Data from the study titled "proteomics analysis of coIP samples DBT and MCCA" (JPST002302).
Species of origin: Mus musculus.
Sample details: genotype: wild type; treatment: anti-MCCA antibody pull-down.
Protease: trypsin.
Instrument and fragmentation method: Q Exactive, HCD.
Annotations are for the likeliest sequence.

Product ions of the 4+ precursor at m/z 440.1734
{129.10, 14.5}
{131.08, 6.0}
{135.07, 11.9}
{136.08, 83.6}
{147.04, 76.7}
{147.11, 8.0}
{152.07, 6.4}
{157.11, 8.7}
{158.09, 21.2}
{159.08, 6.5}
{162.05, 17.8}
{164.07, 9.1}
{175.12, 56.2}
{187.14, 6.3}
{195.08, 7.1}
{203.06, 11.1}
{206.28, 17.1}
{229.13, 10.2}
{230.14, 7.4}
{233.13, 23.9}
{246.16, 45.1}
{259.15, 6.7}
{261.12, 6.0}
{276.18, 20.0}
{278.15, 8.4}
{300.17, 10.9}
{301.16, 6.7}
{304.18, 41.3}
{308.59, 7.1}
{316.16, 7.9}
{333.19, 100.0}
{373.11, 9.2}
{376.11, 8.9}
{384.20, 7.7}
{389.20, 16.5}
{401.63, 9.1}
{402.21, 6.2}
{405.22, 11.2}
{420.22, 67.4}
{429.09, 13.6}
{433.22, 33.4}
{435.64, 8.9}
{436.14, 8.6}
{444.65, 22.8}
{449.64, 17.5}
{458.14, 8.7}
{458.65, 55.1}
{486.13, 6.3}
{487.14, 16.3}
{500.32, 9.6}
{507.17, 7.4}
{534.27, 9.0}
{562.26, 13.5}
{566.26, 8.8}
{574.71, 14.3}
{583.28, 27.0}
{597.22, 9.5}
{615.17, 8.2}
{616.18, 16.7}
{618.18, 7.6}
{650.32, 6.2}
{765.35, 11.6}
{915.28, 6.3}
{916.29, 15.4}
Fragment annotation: [(175.12, "y(1) +R"), (246.16, "y(2) +A"), (333.19, "y(3) +S"), (420.22, "y(4) +S"), (583.28, "y(5) +Y"), (304.18, "b(2) +RF"), (433.22, "b(3) +E"), (562.26, "b(4) +E"), (915.28, "b(7) +E(+52.91)GN"), (458.14, "b(7)^2"), (157.11, "y(1)-H2O"), (158.09, "y(1)-NH3"), (229.13, "y(2)-NH3"), (316.16, "y(3)-NH3"), (402.21, "y(4)-H2O"), (566.26, "y(5)-NH3"), (276.18, "a(2)"), (405.22, "a(3)"), (534.27, "a(4)"), (131.08, "int SA-CO"), (159.08, "int SA"), (233.13, "int PY-CO"), (261.12, "int PY"), (136.08, "immonium Y")]
Top hit: RFEEEGNPYYSSAR with an iron(III) ion in place of three protons (+52.911 Da); the site is not settled
P(correct): 90%
From protein: Methylcrotonoyl-CoA carboxylase beta chain, mitochondrial (Mccc2, Q3ULD5)
Position in protein: 512-525